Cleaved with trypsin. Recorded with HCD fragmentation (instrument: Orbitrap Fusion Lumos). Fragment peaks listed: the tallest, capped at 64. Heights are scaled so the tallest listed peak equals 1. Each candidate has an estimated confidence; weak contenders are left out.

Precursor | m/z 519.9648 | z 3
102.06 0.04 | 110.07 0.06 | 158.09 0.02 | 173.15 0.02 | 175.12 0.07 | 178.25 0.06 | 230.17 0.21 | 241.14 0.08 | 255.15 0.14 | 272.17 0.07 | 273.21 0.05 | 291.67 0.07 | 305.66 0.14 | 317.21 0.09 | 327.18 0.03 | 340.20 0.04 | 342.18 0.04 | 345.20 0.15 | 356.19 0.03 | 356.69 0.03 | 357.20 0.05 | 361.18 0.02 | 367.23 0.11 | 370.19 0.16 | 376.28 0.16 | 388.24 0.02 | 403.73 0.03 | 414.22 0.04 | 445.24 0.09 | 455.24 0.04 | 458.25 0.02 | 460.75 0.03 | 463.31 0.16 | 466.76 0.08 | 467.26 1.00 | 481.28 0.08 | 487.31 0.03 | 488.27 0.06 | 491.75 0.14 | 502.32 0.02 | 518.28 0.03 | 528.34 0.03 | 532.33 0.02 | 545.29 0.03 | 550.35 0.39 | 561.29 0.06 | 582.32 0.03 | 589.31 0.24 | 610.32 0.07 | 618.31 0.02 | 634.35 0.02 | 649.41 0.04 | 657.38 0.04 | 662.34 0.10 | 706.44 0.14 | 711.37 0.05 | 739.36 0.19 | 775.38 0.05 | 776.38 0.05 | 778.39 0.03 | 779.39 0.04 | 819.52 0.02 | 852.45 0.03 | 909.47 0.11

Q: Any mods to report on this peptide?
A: Affirmative: a TMT 6/10/11-plex tag on the N-terminus and a TMT 6/10/11-plex tag on K10.

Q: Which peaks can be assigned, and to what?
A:
  376.28 y1 +K(+229.16)
  463.31 y2 +S
  550.35 y3 +S
  649.41 y4 +V
  706.44 y5 +G
  819.52 y6 +L
  367.23 b1 +(+229.16)-H
  481.28 b2 +N
  241.14 b2++
  610.32 b3 +E
  305.66 b3++
  739.36 b4 +E
  370.19 b4++
  852.45 b5 +L
  909.47 b6 +G
  455.24 b6++
  532.33 y3-H2O
  361.18 b4-H2O++
  582.32 a3
  711.37 a4
  102.06 immonium E
  110.07 immonium H
  230.17 cleaved tag

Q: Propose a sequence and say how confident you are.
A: (+229.16)-HNEELGVSSK(+229.16)
ID confidence: 99%